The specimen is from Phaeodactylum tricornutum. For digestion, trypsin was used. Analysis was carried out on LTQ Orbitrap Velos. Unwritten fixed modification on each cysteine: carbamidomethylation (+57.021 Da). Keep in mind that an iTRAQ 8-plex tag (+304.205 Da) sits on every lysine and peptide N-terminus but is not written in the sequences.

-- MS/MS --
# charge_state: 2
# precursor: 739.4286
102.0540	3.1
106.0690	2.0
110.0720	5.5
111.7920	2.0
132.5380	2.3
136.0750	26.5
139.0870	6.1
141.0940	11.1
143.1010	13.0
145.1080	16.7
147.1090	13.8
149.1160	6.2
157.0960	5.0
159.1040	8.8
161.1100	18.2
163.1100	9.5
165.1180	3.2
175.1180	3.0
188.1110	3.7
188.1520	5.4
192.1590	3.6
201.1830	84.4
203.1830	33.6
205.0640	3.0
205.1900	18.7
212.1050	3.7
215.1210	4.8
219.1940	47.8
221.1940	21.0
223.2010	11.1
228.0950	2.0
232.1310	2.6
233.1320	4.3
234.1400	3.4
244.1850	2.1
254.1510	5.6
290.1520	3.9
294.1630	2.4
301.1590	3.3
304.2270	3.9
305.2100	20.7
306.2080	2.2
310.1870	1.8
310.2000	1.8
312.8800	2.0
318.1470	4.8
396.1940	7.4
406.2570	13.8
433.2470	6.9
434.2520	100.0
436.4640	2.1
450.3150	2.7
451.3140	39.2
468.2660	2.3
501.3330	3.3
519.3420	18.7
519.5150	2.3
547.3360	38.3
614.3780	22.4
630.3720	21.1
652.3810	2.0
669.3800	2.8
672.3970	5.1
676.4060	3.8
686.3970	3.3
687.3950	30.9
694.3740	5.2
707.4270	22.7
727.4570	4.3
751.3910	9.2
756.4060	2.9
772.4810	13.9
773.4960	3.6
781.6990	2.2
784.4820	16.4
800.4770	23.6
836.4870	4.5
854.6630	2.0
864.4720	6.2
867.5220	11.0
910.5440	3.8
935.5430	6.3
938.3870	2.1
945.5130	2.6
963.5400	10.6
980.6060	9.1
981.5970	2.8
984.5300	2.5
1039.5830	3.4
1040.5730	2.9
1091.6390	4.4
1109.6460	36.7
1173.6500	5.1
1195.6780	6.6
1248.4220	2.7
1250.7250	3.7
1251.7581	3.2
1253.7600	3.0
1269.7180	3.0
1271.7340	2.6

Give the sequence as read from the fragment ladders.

The neutral mass of the precursor (m/z 739.4286, 2+) is 1476.843 Da.

y series, reading in from the C-terminus, initial value water plus a proton (19.018):
y1 451.3140: +432.2962 = K(+304.21)
y2 614.3780: +163.0640 = Y
y3 727.4570: +113.0790 = L/I
y4 784.4820: +57.0250 = G
From: last y ion; to: whole peptide (MH+); difference: 693.37 = an unread stretch

With a proton (1.007) as the starting point, the b ladder from the N-terminus reads:
b1 434.2520: +433.2447 = E with the terminal +304.21
b2 547.3360: +113.0840 = L/I
b3 694.3740: +147.0380 = M(+15.99)
b4 751.3910: +57.0170 = G
b5 864.4720: +113.0810 = L/I
Mass difference, last b ion to MH+ minus H2O: 595.37 = maybe K(+304.21) + Y; order not shown

Sequence matched: ELM(ox)GLYK (theoretical mass 1476.847 Da). The steps do not tell L from I, so the letters chosen there are not shown by the ladders.

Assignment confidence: 99%
Ions assigned:
m/z 434.2520: b1
m/z 451.3140: y1
m/z 547.3360: b2
m/z 687.3950: b4-CH4SO
m/z 136.0750: immonium Y
m/z 800.4770: b5-CH4SO
m/z 707.4270: parent-CH4SO^2+
m/z 614.3780: y2
m/z 630.3720: b3-CH4SO
m/z 305.2100: whole tag
m/z 519.3420: a2
m/z 784.4820: y4
m/z 406.2570: a1
m/z 867.5220: y5-CH4SO
m/z 963.5400: b6-CH4SO
m/z 751.3910: b4
m/z 980.6060: y6-CH4SO
m/z 864.4720: b5
m/z 694.3740: b3
m/z 318.1470: internal LM(ox)G
m/z 727.4570: y3
m/z 102.0540: immonium E